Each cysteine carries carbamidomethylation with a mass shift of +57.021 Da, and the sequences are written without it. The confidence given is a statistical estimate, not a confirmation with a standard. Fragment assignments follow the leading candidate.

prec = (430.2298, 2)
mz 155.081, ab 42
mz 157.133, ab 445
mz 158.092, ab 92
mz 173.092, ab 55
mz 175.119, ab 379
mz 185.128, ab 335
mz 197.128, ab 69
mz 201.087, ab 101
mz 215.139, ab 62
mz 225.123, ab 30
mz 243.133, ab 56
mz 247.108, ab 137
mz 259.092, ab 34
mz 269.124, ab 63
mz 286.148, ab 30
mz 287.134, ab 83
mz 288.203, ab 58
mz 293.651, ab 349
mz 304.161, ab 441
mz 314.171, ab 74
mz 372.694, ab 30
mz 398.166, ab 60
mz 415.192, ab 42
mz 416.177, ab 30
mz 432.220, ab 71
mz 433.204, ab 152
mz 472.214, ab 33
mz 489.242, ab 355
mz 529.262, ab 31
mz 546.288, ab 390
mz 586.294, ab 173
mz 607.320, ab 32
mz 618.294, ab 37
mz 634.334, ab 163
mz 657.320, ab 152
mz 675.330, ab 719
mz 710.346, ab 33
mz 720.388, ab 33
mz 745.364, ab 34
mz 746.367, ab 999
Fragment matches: 746.367 -> y6, 675.330 -> y5, 157.133 -> a2, 304.161 -> y2, 546.288 -> y4, 175.119 -> y1, 185.128 -> b2, 657.320 -> y5-H2O, 433.204 -> y3, 201.087 -> internal AE, 158.092 -> y1-NH3, 287.134 -> y2-NH3, 314.171 -> b3, 215.139 -> internal EL-CO, 243.133 -> internal EL, 173.092 -> internal AE-CO, 415.192 -> y3-H2O, 259.092 -> internal EE, 529.262 -> y4-NH3, 225.123 -> internal EL-H2O, 416.177 -> y3-NH3, 286.148 -> y2-H2O
Peptide: IAELEER
Match confidence: confident
Molecular formula: C36H62N10O14 | Calculated mass: 858.4447 Da | Mass error: +0.4 ppm | Explained intensity: 73% | Bond coverage: 6 of 6 | Source protein: Chromosome partition protein Smc (smc, Q5LNH7) | Organism: Ruegeria pomeroyi | Observed mass: 858.445 Da | Residues the ladder does not order: none

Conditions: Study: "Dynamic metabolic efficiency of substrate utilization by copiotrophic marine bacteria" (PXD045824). Species in the dataset: Alteromonas macleodii and Ruegeria pomeroyi DSS-3. Peptides were produced with trypsin as the protease. The instrument in this experiment was Orbitrap Fusion.